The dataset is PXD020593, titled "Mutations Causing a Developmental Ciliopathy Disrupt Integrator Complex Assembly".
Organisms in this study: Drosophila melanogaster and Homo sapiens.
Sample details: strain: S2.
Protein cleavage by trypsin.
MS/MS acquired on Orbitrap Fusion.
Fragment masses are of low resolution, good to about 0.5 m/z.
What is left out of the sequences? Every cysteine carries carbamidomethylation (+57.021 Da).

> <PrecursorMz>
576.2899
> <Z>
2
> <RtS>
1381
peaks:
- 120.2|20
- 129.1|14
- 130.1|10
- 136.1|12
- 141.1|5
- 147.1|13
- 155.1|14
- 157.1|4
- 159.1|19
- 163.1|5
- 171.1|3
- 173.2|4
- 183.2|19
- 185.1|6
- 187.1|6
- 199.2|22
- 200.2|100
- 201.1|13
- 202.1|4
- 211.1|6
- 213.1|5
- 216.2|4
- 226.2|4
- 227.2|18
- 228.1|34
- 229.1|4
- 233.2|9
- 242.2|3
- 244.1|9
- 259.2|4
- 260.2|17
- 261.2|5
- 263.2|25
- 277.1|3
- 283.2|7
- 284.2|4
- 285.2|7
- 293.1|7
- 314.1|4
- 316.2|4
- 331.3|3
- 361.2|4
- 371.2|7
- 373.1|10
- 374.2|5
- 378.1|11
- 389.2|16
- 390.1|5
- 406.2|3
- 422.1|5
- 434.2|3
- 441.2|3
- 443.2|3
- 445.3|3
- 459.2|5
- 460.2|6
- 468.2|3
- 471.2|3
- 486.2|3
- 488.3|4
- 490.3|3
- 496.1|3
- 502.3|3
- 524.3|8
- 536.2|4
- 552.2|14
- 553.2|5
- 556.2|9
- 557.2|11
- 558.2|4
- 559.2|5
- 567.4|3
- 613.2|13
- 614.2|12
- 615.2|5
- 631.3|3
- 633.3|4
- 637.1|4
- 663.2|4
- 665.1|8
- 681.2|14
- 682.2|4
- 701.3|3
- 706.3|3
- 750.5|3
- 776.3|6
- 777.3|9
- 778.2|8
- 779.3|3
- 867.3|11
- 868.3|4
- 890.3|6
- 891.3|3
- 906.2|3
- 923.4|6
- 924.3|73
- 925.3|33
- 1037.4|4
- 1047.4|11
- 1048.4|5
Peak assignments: 147.1 y1, 260.2 y2, 389.2 y3, 552.2 y4, 681.2 y5, 867.3 y6, 924.3 y7, 1037.4 y8, 228.1 b2, 285.2 b3, 471.2 b4, 129.1 y1-H2O, 242.2 y2-H2O, 371.2 y3-H2O, 663.2 y5-H2O, 211.1 b2-NH3, 200.2 a2, 136.1 imm Y, 159.1 imm W, 390.1 y3 13C, 553.2 y4 13C, 682.2 y5 13C, 868.3 y6 13C, 925.3 y7 13C
Likeliest peptide: NLGWEYEIK 0.99
Formula: C54H78N12O16
Error: -0.5 ppm
Matched intensity: 46%
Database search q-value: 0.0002
Protein: Protein claret segregational (ncd, P20480)
Neutral mass: 1150.565 Da